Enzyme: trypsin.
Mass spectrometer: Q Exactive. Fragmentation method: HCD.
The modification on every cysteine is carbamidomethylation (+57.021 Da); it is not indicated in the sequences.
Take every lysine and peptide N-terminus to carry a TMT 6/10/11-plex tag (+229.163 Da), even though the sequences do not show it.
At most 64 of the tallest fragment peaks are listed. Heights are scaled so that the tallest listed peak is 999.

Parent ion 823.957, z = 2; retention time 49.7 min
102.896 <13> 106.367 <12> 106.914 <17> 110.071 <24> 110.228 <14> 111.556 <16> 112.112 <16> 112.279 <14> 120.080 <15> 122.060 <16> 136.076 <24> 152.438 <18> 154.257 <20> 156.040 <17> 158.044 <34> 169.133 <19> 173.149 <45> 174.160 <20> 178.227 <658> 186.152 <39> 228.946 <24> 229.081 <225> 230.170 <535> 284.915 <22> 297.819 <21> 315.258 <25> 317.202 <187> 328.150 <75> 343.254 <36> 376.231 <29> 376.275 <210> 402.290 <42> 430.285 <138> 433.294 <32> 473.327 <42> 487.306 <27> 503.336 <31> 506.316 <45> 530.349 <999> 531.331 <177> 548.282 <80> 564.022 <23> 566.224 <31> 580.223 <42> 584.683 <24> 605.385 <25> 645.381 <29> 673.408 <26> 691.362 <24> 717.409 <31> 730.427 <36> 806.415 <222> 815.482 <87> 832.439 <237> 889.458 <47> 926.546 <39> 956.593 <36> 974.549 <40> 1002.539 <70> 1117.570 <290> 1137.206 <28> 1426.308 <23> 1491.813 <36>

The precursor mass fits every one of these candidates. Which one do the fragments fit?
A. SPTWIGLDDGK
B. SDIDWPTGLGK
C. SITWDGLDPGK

Answer: C
Match counts for b and y ions: 3 for A, 3 for B and 13 for C.

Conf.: 99%
Assignments:
m/z 530.349: y3+
m/z 230.170: cleaved tag
m/z 1117.570: b8+
m/z 832.439: b5+
m/z 376.275: y1+
m/z 317.202: b1+
m/z 531.331: b3+
m/z 430.285: b2+
m/z 815.482: y6+
m/z 1002.539: b7+
m/z 889.458: b6+
m/z 402.290: a2+
m/z 974.549: a7+
m/z 433.294: y2+
m/z 503.336: a3+
m/z 717.409: b4+
m/z 645.381: y4+